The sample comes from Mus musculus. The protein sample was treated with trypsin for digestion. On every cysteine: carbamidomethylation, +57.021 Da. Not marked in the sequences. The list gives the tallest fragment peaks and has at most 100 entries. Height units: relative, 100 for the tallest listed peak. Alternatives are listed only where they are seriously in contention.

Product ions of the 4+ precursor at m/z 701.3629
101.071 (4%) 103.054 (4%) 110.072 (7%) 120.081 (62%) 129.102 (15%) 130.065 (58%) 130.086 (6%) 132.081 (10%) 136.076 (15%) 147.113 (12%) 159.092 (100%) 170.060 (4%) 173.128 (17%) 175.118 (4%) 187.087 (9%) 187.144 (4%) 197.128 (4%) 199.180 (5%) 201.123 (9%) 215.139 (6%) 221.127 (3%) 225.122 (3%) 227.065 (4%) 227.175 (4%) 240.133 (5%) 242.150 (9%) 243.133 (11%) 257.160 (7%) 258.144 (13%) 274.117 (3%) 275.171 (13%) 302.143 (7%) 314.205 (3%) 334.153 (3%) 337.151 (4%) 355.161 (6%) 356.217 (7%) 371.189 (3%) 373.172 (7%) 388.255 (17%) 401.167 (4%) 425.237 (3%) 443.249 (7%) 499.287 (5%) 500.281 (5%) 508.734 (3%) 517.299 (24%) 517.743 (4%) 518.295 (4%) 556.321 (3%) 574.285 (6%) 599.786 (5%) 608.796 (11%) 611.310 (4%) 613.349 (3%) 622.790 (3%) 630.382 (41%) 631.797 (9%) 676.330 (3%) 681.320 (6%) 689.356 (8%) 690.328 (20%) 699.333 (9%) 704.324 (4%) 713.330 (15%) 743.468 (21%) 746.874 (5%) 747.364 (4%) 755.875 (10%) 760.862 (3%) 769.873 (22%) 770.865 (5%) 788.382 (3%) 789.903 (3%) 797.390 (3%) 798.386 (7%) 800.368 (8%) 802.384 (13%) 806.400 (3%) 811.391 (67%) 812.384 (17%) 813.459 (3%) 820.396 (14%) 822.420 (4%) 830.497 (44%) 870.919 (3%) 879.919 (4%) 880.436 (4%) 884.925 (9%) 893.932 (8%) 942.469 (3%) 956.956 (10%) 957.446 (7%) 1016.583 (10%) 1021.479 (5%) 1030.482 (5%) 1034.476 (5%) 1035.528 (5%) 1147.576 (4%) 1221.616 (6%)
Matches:
1) EDGVWGRPHLS(fo)YLTFWSLLELQK (strong)
Theoretical neutral mass: 2801.4177 Da
Precursor mass error: +1.7 ppm
Bonds covered: 16 of 22
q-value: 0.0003
Order not fixed by the main ion series: E1-V4, W5-R7, P8-H9
Ion assignments: 101.071 [immonium Q], 110.072 [immonium H], 120.081 [immonium F], 129.102 [y1-H2O], 130.086 [y1-NH3], 136.076 [immonium Y], 147.113 [y1], 159.092 [immonium W], 173.128 [internal SL-CO], 187.144 [internal LT-CO], 197.128 [internal LT-H2O], 199.180 [internal LL-CO], 201.123 [internal SL], 215.139 [internal LT], 225.122 [internal LE-H2O], 227.065 [b2-H2O], 227.175 [internal LL], 242.150 [internal LQ], 243.133 [internal LE], 257.160 [y2-H2O], 258.144 [y2-NH3], 274.117 [internal WS], 275.171 [y2], 314.205 [internal SLL], 334.153 [internal FW], 356.217 [internal LLE], 371.189 [internal ELQ], 373.172 [a4], 388.255 [y3], 401.167 [b4], 443.249 [internal SLLE], 499.287 [y4-H2O], 508.734 [b9-H2O^2], 517.299 [y4], 517.743 [b9^2], 574.285 [b10^2], 613.349 [y5-NH3], 622.790 [b11-H2O^2], 630.382 [y5], 631.797 [b11^2], 704.324 [b12-H2O^2], 713.330 [b12^2], 743.468 [y6], 760.862 [b13-H2O^2], 769.873 [b13^2], 800.368 [b7], 811.391 [b14-H2O^2], 820.396 [b14^2], 830.497 [y7], 884.925 [b15-H2O^2], 893.932 [b15^2], 1016.583 [y8], 1021.479 [b17-H2O^2], 1030.482 [b17^2], 1034.476 [b9]